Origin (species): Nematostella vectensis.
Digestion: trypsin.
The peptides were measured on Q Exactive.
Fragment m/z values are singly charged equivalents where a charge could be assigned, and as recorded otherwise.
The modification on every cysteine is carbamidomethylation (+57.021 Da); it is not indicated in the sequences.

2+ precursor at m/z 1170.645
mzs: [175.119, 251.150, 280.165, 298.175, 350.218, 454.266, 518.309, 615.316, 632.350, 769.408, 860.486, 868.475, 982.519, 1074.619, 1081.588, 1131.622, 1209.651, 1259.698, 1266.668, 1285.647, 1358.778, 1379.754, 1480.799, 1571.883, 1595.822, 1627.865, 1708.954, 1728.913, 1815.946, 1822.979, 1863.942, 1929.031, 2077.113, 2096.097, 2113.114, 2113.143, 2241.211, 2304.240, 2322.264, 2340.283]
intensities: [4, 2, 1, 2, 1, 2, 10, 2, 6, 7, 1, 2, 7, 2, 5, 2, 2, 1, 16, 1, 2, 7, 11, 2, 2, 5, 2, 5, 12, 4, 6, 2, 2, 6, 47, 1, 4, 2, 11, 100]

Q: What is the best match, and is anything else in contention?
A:
- VKPSISTFTLGQVNVHNPFVR (very strong, 99%)

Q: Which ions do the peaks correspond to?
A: y(1) at 175.12, y(4) at 518.31, y(5) at 632.35, y(6) at 769.41, y(7) at 868.48, y(8) at 982.52, y(9) at 1081.59, y(10) at 1209.65, y(11) at 1266.67, y(12) at 1379.75, y(13) at 1480.80, y(14) at 1627.87, y(15) at 1728.91, y(16) at 1815.95, y(17) at 1929.03, y(19) at 2113.11, y(20) at 2241.21, b(8) at 860.49, b(10) at 1074.62, b(12) at 1259.70, b(13) at 1358.78, b(15) at 1571.88, b(17) at 1822.98, y(19)-NH3 at 2096.10, precursor at 2340.28, internal-PSI-H2O at 280.17, internal-PSI at 298.18